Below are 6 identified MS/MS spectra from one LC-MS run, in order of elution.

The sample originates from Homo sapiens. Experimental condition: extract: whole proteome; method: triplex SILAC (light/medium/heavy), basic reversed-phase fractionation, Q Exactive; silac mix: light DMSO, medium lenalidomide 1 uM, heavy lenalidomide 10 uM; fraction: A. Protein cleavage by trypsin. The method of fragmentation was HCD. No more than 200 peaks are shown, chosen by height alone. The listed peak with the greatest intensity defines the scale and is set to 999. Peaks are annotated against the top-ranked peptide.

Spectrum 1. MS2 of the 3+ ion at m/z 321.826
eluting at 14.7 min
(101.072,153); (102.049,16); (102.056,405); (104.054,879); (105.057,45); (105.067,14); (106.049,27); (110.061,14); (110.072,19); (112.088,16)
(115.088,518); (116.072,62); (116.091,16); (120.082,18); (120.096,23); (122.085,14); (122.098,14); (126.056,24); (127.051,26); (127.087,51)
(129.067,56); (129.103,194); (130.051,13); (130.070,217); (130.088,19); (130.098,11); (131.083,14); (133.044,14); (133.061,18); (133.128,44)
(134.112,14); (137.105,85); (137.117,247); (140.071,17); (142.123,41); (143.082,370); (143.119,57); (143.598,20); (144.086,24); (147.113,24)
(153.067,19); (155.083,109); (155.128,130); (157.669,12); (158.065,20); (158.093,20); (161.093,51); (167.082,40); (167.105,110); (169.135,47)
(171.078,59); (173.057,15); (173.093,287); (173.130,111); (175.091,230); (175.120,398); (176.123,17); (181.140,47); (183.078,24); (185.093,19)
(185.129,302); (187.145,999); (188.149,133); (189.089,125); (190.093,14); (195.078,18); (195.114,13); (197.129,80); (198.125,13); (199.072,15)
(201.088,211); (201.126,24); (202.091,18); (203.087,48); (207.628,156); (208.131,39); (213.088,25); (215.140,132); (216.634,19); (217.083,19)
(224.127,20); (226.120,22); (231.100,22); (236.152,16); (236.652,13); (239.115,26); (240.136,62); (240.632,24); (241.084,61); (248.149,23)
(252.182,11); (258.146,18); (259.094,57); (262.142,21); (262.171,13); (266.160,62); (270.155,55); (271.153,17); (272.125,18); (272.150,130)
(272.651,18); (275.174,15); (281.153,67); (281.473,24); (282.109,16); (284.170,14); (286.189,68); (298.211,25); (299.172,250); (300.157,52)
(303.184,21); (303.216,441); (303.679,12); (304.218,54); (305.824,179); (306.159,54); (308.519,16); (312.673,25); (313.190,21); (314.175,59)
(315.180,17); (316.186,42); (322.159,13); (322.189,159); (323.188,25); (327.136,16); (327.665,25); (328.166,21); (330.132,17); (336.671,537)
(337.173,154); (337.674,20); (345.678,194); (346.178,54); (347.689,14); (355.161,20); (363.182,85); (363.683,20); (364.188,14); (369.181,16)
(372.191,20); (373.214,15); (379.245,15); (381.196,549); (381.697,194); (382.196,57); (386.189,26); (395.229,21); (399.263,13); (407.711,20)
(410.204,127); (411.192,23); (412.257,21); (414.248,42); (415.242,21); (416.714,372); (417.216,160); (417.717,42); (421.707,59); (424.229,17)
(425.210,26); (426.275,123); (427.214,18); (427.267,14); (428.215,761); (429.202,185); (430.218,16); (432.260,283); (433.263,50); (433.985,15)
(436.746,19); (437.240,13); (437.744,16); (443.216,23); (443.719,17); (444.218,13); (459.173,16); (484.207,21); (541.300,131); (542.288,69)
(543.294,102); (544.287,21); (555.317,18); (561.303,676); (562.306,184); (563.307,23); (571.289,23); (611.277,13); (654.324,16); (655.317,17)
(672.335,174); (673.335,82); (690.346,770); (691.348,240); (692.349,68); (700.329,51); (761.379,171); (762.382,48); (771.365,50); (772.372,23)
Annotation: y1 +R (175.120), y2 +K (303.216), y3 +E (432.260), y3^2+ (216.634), y4 +E (561.303), y4^2+ (281.153), y5 +E (690.346), y5^2+ (345.678), y6 +A (761.379), y6^2+ (381.196), y7^2+ +A (416.714), b2 +MA (203.087), y1-NH3 (158.093), y2-NH3 (286.189), y2-NH3^2+ (143.598), y3-H2O (414.248), y3-H2O^2+ (207.628), y4-H2O (543.294), y4-H2O^2+ (272.150), y5-H2O (672.335), y5-H2O^2+ (336.671), y6-H2O^2+ (372.191), y7-H2O^2+ (407.711), a2 (175.091), int. AA-CO (115.088), int. AA (143.082), int. AE-CO (173.093), int. AE-H2O (183.078), int. AE (201.088), int. EE-CO (231.100), int. EK-H2O (240.136), int. EE-H2O (241.084), int. EK (258.146), int. EE (259.094), int. AAE (272.125), int. AEE (330.132), int. AEEE (459.173), imm(E) (102.056), imm(M) (104.054), imm(R-NH3) (112.088), imm(M) 13C (105.057), int. AA-CO 13C (116.091), int. AA 13C (144.086), y1 13C (176.123), int. AE 13C (202.091), y3-H2O^2+ 13C (208.131), y4-H2O^2+ 13C (272.651), y2 13C (304.218), y5-H2O^2+ 13C (337.173), y5-H2O^2+ 13C2 (337.674), y5^2+ 13C (346.178), y6^2+ 13C (381.697), y6^2+ 13C2 (382.196), y7^2+ 13C (417.216), y7^2+ 13C2 (417.717), y3 13C (433.263), y4 13C (562.306), y4 13C2 (563.307), y5-H2O 13C (673.335), y5 13C (691.348), y5 13C2 (692.349), y6 13C (762.382)
Sequences that fit:
1) MAAEEEKR	0.99

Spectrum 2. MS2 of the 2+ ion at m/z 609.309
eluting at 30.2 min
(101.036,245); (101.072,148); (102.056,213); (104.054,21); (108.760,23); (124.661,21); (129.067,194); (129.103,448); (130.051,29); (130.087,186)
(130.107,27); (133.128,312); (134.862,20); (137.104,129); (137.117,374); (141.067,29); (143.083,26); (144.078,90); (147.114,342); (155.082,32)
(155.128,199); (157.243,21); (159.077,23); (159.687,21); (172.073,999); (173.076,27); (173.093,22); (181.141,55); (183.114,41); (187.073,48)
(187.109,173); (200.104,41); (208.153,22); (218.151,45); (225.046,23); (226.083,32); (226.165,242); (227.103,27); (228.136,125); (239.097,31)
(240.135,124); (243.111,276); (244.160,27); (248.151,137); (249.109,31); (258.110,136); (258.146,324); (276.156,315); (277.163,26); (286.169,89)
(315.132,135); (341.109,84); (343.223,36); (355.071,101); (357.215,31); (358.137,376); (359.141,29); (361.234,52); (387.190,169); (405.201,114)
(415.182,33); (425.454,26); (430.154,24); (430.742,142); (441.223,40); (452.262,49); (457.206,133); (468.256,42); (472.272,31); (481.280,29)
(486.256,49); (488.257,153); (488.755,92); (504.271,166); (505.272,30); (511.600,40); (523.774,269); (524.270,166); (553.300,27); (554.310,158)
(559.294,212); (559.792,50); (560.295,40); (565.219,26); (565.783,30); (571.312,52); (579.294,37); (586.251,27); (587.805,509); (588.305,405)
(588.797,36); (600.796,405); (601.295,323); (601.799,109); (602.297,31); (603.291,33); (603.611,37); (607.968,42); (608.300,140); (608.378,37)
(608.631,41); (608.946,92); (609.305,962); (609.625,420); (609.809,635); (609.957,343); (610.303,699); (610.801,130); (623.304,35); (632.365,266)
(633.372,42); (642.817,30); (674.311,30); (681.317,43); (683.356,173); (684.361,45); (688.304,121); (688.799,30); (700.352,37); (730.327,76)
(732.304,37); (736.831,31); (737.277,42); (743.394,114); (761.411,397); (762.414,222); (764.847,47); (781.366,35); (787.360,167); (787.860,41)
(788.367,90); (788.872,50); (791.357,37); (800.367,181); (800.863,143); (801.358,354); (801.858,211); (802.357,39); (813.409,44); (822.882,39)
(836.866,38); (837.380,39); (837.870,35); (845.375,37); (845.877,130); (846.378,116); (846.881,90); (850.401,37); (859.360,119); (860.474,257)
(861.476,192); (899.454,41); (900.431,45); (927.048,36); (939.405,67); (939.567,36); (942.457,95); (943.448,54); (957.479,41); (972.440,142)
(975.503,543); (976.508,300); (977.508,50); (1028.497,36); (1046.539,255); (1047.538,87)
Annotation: y1 +K (147.114), y2 +E (276.156), y3 +E (405.201), y4 +V (504.271), y5 +K (632.365), y6 +E (761.411), y7 +V (860.474), y7^2+ (430.742), y8 +D (975.503), y8^2+ (488.257), y9 +A (1046.539), y9^2+ (523.774), y10^2+ +A (559.294), b1 +[Carbamyl]-G (101.036), b2 +A (172.073), b3 +A (243.111), b4 +D (358.137), b5 +V (457.206), b6 +E (586.251), b8 +KV (813.409), b9 +E (942.457), y1-H2O (129.103), y1-NH3 (130.087), y2-H2O (258.146), y3-H2O (387.190), y4-H2O (486.256), y6-H2O (743.394), a2 (144.078), parent-NH3^2+ (600.796), parent^2+ (609.305), int. AA (143.083), int. AD-CO (159.077), int. AD (187.073), int. AAD (258.110), int. VEK (357.215), int. ADVE (415.182), imm(E) (102.056), y1-H2O 13C (130.107), b2 13C (173.076), b4 13C (359.141), y8^2+ 13C (488.755), y4 13C (505.272), y10^2+ 13C (559.792), y10^2+ 13C2 (560.295), parent-NH3^2+ 13C (601.295), parent-NH3^2+ 13C2 (601.799), parent-NH3^2+ 13C3 (602.297), parent^2+ 13C (609.809), y5 13C (633.372), y6 13C (762.414), y7 13C (861.476), y8 13C (976.508), y8 13C2 (977.508), y9 13C (1047.538)
Sequences that fit:
1) [Carbamyl]-GAADVEKVEEK	0.99

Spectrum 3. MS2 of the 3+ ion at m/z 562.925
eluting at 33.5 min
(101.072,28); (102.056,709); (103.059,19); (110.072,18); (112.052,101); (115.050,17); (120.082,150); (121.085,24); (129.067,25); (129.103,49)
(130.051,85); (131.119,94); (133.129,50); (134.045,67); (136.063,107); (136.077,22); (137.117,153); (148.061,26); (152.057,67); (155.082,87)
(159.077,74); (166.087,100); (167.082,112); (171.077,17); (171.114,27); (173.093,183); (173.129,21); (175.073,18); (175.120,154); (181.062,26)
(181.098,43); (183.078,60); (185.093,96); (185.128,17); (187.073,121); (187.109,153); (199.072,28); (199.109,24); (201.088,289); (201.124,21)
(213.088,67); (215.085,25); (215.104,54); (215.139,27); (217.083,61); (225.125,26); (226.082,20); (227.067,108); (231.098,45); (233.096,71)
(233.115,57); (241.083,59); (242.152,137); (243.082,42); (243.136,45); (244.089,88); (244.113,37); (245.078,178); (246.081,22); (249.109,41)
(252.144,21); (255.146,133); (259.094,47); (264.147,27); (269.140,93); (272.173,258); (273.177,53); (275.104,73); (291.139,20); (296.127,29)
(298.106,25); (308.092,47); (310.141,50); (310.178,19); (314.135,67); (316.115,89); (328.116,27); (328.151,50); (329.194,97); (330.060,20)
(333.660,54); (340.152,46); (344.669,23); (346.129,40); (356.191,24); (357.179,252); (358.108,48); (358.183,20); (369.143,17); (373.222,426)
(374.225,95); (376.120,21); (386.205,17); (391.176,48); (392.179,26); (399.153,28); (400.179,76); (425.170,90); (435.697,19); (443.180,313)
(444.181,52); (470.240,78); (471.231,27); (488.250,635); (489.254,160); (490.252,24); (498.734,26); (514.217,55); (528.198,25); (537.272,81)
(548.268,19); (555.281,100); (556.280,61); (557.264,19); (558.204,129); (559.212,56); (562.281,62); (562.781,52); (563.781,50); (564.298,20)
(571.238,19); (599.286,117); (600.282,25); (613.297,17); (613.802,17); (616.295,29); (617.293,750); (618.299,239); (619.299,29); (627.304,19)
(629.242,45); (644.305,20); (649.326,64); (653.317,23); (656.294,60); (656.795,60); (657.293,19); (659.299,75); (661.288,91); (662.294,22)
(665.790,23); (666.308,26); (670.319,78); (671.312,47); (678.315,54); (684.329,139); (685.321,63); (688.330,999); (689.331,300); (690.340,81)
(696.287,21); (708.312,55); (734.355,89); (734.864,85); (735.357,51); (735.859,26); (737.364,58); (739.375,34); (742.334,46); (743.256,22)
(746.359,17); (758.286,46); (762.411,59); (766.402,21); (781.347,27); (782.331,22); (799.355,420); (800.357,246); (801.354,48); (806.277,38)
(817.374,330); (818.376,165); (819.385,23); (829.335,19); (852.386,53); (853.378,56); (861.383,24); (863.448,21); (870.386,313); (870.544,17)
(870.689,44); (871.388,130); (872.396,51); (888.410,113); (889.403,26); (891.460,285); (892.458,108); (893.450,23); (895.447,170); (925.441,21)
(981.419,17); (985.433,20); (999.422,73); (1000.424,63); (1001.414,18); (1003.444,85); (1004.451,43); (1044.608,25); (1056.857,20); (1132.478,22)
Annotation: y1 +R (175.120), y2 +P (272.173), y3 +T (373.222), y4 +D (488.250), y5 +E (617.293), y6 +A (688.330), y6^2+ (344.669), y7 +E (817.374), y8 +A (888.410), y9 +D (1003.444), y10 +E (1132.478), y12^2+ +PT (665.790), b2 +IQ (242.152), b3 +D (357.179), b5 +PT (555.281), b6 +E (684.329), b7 +D (799.355), b8 +A (870.386), y2-NH3 (255.146), y3-NH3 (356.191), y4-H2O (470.240), y5-H2O (599.286), y6-H2O (670.319), y9-H2O (985.433), b2-NH3 (225.125), b3-NH3 (340.152), b5-H2O (537.272), b6-H2O (666.308), b7-H2O (781.347), b7-NH3 (782.331), b8-H2O (852.386), b9-H2O (981.419), int. DA-CO (159.077), int. PT-CO (171.114), int. AE-CO (173.093), int. PT-H2O (181.098), int. AE-H2O (183.078), int. DP-CO (185.093), int. DA (187.073), int. DT-H2O (199.072), int. PT (199.109), int. AE (201.088), int. DP (213.088), int. DT (217.083), int. ED-H2O (227.067), int. TE (231.098), int. ED (245.078), int. DPT-H2O (296.127), int. EDA-H2O (298.106), int. PTE-H2O (310.141), int. DPT (314.135), int. EDA (316.115), int. TED-H2O (328.116), int. PTE (328.151), int. TED (346.129), int. DPTE (443.180), int. PTEDA (514.217), imm(Q) (101.072), imm(E) (102.056), imm(E) 13C (103.059), int. ED 13C (246.081), y2 13C (273.177), b3 13C (358.183), y3 13C (374.225), int. DPTE 13C (444.181), y4 13C (489.254), b5 13C (556.280), y5 13C (618.299), y5 13C2 (619.299), y6 13C (689.331), y6 13C2 (690.340), b7 13C (800.357), b7 13C2 (801.354), y7 13C (818.376), y7 13C2 (819.385), b8 13C (871.388), b8 13C2 (872.396), y9 13C (1004.451)
Sequences that fit:
1) IQDPTEDAEAEDTPR	0.99

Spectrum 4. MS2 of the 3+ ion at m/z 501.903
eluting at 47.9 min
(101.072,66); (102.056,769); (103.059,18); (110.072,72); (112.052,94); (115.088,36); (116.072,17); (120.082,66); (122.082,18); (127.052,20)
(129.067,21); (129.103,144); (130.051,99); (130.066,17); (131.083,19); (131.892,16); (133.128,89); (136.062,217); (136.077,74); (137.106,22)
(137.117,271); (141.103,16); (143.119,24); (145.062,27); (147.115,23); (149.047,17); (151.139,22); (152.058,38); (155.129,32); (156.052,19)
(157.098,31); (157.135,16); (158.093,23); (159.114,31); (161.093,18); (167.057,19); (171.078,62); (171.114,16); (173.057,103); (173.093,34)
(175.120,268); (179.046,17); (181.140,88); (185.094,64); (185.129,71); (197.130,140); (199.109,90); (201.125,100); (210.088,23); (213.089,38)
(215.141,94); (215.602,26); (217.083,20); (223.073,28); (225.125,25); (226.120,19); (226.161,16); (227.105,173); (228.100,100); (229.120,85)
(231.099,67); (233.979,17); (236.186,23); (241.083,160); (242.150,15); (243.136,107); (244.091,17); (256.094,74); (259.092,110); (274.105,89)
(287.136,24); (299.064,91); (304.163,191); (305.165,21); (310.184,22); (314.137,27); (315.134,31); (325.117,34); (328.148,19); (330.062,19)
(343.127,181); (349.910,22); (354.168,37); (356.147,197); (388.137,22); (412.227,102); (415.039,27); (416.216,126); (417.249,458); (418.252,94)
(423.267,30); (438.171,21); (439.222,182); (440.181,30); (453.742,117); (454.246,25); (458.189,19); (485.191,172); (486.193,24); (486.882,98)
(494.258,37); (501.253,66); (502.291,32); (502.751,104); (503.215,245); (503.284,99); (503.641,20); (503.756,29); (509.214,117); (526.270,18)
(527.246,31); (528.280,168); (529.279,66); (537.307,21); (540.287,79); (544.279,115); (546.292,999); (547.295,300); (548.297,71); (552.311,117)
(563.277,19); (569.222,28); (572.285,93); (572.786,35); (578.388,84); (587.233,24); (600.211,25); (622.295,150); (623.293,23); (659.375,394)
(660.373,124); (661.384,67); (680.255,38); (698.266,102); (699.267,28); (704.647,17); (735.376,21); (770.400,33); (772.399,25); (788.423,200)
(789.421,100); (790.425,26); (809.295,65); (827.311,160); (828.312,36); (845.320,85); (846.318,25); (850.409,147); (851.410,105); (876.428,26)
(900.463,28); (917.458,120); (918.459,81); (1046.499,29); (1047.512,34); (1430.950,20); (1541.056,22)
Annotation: y1 +R (175.120), y2 +E (304.163), y3 +I (417.249), y4 +E (546.292), y5 +I (659.375), y6 +E (788.423), y7 +E (917.458), y8 +E (1046.499), y9^2+ +P (572.285), b2 +DG (173.057), b3 +T (274.105), b5 +SP (458.189), b6 +E (587.233), b8 +EE (845.320), y1-NH3 (158.093), y2-NH3 (287.136), y4-H2O (528.280), y6-H2O (770.400), y9-H2O^2+ (563.277), b3-H2O (256.094), b4-H2O (343.127), b5-H2O (440.181), b6-H2O (569.222), b7-H2O (698.266), b8-H2O (827.311), a2 (145.062), int. SPE (314.137), int. PEE (356.147), int. EEE (388.137), int. PEEE (485.191), imm(E) (102.056), imm(E) 13C (103.059), y2 13C (305.165), y3 13C (418.252), int. PEEE 13C (486.193), y4-H2O 13C (529.279), y4 13C (547.295), y4 13C2 (548.297), y9^2+ 13C (572.786), y5 13C (660.373), b7-H2O 13C (699.267), y6 13C (789.421), y6 13C2 (790.425), b8-H2O 13C (828.312), b8 13C (846.318), y7 13C (918.459), y8 13C (1047.512)
Sequences that fit:
1) DGTSPEEEIEIER	0.99

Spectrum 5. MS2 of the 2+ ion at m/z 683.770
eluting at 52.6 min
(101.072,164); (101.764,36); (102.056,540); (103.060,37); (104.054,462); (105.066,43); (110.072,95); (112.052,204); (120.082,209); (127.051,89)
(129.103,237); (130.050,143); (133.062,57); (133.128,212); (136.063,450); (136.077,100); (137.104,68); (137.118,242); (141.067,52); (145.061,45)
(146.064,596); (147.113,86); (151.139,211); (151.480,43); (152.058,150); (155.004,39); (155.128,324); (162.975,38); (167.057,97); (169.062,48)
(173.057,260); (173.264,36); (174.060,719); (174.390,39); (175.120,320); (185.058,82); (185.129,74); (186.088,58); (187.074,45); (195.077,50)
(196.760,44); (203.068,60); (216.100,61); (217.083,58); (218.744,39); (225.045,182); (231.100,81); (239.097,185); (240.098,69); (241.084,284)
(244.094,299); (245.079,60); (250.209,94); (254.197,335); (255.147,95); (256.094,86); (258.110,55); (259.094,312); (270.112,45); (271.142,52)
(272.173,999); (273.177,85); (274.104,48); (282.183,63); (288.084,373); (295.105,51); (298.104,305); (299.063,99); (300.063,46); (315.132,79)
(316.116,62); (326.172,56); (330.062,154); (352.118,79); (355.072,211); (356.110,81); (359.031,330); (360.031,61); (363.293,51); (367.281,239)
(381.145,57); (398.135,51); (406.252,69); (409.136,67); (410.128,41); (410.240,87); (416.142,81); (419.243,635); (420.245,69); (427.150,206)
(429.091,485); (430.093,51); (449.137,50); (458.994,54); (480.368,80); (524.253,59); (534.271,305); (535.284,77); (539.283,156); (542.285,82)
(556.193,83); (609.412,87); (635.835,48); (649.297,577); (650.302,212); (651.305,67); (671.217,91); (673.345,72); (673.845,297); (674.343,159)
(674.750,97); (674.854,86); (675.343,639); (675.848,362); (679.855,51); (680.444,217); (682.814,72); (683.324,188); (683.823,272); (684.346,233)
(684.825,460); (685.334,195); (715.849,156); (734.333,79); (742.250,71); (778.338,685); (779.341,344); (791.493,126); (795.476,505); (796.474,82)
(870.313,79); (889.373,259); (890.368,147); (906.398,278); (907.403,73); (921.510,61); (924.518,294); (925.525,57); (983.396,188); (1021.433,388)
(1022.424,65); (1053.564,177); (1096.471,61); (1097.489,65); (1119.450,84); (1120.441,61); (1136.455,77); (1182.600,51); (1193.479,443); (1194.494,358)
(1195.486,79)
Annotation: y1 +R (175.120), y2 +P (272.173), y3 +F (419.243), y4 +D (534.271), y5 +D (649.297), y6 +E (778.338), y7 +Q (906.398), y8 +D (1021.433), y9 +D (1136.455), y10 +G (1193.479), b1 +[Acetyl]-M (174.060), y2-NH3 (255.147), y7-NH3 (889.373), a1 (146.064), int. GDD (288.084), int. GDDQ (416.142), imm(Q) (101.072), imm(E) (102.056), imm(M) (104.054), imm(F) (120.082), imm(E) 13C (103.060), y2 13C (273.177), y3 13C (420.245), y5 13C (650.302), y5 13C2 (651.305), y6 13C (779.341), y7-NH3 13C (890.368), y7 13C (907.403)
Sequences that fit:
1) [Acetyl]-MGDDQEDDFPR	0.99

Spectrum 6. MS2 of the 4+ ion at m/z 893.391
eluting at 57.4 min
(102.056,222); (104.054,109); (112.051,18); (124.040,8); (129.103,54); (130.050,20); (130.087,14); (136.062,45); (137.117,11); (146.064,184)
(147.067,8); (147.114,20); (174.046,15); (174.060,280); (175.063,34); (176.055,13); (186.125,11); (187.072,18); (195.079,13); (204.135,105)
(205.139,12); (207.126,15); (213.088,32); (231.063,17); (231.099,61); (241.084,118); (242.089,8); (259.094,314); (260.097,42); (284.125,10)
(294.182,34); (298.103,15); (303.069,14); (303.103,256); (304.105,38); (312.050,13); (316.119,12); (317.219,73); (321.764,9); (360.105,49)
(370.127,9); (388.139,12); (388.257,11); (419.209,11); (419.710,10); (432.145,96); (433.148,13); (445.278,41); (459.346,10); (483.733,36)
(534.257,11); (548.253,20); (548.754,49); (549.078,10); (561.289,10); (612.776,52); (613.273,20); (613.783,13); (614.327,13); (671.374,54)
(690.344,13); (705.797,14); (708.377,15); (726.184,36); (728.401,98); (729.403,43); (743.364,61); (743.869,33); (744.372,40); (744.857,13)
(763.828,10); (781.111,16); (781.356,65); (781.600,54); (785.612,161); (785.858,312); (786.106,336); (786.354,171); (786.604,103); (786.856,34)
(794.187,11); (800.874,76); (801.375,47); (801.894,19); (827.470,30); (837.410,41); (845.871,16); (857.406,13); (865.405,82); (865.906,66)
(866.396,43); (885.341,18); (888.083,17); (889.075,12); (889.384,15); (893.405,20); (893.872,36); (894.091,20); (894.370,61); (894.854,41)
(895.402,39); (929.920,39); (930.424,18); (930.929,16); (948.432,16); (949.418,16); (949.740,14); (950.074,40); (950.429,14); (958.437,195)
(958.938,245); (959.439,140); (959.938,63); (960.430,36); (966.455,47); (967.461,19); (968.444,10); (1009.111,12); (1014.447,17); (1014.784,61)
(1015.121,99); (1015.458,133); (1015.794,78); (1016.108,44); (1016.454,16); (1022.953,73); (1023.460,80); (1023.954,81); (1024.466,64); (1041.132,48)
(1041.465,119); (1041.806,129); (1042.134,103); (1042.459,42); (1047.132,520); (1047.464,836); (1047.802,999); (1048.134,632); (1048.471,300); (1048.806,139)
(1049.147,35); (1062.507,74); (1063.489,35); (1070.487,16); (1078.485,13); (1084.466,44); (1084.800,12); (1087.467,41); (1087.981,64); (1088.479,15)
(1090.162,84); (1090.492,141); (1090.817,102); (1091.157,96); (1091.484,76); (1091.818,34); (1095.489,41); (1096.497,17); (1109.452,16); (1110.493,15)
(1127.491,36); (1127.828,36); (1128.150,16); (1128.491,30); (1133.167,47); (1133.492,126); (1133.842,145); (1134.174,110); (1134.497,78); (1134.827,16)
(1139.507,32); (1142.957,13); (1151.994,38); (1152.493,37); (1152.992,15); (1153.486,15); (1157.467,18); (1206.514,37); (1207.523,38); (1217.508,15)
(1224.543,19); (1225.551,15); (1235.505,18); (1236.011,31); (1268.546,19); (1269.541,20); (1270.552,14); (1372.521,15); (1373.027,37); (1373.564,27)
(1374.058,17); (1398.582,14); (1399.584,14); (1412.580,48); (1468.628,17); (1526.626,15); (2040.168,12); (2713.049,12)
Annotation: y1 +K (147.114), y2 +G (204.135), y3 +L (317.219), y4 +A (388.257), y5 +G (445.278), y7 +PE (671.374), y8 +G (728.401), y9 +V (827.470), y12^2+ +RDE (614.327), y14^2+ +EE (743.364), y15^2+ +D (800.874), y15^3+ (534.257), y16^2+ +E (865.405), y17^2+ +E (929.920), y18^2+ +G (958.437), y19^2+ +E (1022.953), y20^2+ +E (1087.467), y21^2+ +E (1151.994), y25^3+ (949.418), y27^3+ +PV (1014.784), y28^3+ +P (1047.132), y29^3+ +E (1090.162), y30^3+ +E (1133.167), b1 +[Acetyl]-M (174.060), b2 +E (303.103), b3 +E (432.145), b9 (1139.507), b10 +E (1268.546), b12 +EE (1526.626), b12^2+ (763.828), b22^2+ (1372.521), y1-H2O (129.103), y1-NH3 (130.087), y2-H2O (186.125), y19-NH3^2+ (1014.447), y20-H2O^2+ (1078.485), y22-H2O^2+ (1207.523), a1 (146.064), int. EG (187.072), int. EE-CO (231.099), int. EE-H2O (241.084), int. EE (259.094), int. GPE (284.125), int. PPV (294.182), int. EEE-H2O (370.127), int. EEE (388.139), imm(E) (102.056), imm(M) (104.054), a1 13C (147.067), b1 13C (175.063), y2 13C (205.139), int. EE-H2O 13C (242.089), int. EE 13C (260.097), b2 13C (304.105), b3 13C (433.148), y8 13C (729.403), y14^2+ 13C (743.869), y14^2+ 13C2 (744.372), y15^2+ 13C (801.375), y16^2+ 13C (865.906), y17^2+ 13C (930.424), y17^2+ 13C2 (930.929), y18^2+ 13C (958.938), y18^2+ 13C2 (959.439), y18^2+ 13C3 (959.938), y27^3+ 13C (1015.121), y27^3+ 13C2 (1015.458), y27^3+ 13C3 (1015.794), y19^2+ 13C (1023.460), y19^2+ 13C2 (1023.954), y28^3+ 13C (1047.464), y28^3+ 13C2 (1047.802), y28^3+ 13C3 (1048.134), y29^3+ 13C (1090.492), y29^3+ 13C2 (1090.817), y29^3+ 13C3 (1091.157), y30^3+ 13C (1133.492), y21^2+ 13C (1152.493), y21^2+ 13C2 (1152.992), y21^2+ 13C3 (1153.486), b10 13C (1269.541), b10 13C2 (1270.552), b22^2+ 13C (1373.027)
Sequences that fit:
1) [Acetyl]-MEEPPVREEEEEEGEEDEERDEVGPEGALGK	0.99